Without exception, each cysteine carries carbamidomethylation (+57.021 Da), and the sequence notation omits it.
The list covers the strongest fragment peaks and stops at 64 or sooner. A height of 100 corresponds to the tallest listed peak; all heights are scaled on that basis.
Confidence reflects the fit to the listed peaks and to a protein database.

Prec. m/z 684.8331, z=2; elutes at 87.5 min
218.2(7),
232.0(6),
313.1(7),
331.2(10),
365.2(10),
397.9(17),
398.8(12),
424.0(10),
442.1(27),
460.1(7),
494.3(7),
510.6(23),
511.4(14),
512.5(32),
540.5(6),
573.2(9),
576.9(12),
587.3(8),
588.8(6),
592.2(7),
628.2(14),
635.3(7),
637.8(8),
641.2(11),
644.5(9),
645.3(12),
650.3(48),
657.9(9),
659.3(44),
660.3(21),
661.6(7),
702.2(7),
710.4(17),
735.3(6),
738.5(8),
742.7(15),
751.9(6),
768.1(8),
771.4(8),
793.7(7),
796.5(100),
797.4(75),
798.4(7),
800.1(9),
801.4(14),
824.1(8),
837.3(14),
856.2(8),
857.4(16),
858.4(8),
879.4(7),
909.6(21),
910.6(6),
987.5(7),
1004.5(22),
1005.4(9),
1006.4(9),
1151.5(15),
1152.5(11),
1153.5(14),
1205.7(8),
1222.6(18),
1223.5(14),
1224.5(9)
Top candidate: (fo)-TSDQIHFFFAK - 75%; alternatively TS(fo)DQIHFFFAK - 10%; alternatively other - 15%
Marked peaks (top candidate):
* 796.5 = y6
* 659.3 = y5
* 512.5 = y4
* 1004.5 = b8
* 909.6 = y7
* 660.3 = y5 13C
* 1222.6 = b10
* 710.4 = b6
* 857.4 = b7
* 1151.5 = b9
* 1223.5 = b10 13C
* 576.9 = y9++
* 1152.5 = b9 13C
* 365.2 = y3
* 1005.4 = b8 13C
* 573.2 = b5
* 858.4 = b7 13C
* 1205.7 = b10-NH3
* 460.1 = b4
* 987.5 = b8-NH3
* 494.3 = y4-H2O
* 218.2 = y2
* 910.6 = y7 13C

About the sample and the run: The specimen is from Homo sapiens. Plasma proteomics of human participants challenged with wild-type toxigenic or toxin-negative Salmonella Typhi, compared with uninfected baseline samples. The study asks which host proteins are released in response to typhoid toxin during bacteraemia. Conditions of this sample: material: blood plasma, immunodepleted of 14 abundant proteins. Proteolysis: trypsin. Fragment spectra were generated by CID and measured on LTQ Orbitrap Elite. The fragment scans are low resolution (about ±0.5 m/z).